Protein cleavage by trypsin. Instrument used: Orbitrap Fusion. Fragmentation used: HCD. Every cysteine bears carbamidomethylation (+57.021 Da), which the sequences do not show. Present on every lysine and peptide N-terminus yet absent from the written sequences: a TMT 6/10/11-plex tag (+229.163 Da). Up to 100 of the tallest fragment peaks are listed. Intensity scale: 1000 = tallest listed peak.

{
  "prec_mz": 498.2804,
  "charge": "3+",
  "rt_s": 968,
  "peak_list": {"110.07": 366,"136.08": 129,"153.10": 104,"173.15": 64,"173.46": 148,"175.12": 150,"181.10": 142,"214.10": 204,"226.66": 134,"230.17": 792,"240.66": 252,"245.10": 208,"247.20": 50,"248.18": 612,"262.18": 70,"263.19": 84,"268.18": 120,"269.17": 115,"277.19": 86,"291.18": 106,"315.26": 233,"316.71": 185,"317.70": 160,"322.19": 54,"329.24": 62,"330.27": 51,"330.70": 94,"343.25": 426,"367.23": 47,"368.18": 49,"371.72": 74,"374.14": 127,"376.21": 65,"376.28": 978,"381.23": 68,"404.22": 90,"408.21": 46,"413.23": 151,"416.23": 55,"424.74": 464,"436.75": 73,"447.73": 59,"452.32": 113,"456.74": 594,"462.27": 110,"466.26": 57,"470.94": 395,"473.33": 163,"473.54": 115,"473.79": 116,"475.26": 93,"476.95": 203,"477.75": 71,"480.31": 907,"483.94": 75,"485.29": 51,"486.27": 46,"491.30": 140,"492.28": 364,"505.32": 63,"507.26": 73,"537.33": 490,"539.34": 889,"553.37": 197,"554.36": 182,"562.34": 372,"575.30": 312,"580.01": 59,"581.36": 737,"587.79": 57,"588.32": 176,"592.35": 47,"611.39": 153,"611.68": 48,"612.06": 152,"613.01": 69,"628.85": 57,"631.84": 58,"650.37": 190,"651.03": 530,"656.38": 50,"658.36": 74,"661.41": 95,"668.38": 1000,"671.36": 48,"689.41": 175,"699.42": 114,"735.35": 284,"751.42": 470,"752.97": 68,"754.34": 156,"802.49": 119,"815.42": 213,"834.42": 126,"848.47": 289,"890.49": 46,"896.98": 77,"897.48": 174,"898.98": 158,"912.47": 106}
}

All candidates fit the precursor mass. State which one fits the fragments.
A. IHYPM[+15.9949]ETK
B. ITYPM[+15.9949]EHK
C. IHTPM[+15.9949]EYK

Pick C, IHTPM[+15.9949]EYK. Matched b and y ions per candidate: 6 for A, 2 for B and 15 for C.

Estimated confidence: very high
Labelled peaks: 110.07 is imm H, 136.08 is imm Y, 230.17 is intact tag, 240.66 is b2(2+), 245.10 is PM[+15.9949] internal, 291.18 is b3(2+), 315.26 is a1, 330.70 is b4-18(2+), 343.25 is b1, 374.14 is PM[+15.9949]E internal, 376.21 is y4-64(2+), 376.28 is y1, 404.22 is b5-18(2+), 408.21 is y4(2+), 413.23 is b5(2+), 424.74 is y5-64(2+), 447.73 is y5-18(2+), 452.32 is a2, 456.74 is y5(2+), 475.26 is y6-64(2+), 476.95 is p-64(3+), 477.75 is b6(2+), 480.31 is b2, 492.28 is p-18(3+), 507.26 is y6(2+), 539.34 is y2, 553.37 is a3, 581.36 is b3, 650.37 is y3-18, 668.38 is y3, 751.42 is y4-64, 815.42 is y4, 848.47 is y5-64, 890.49 is b6-64, 912.47 is y5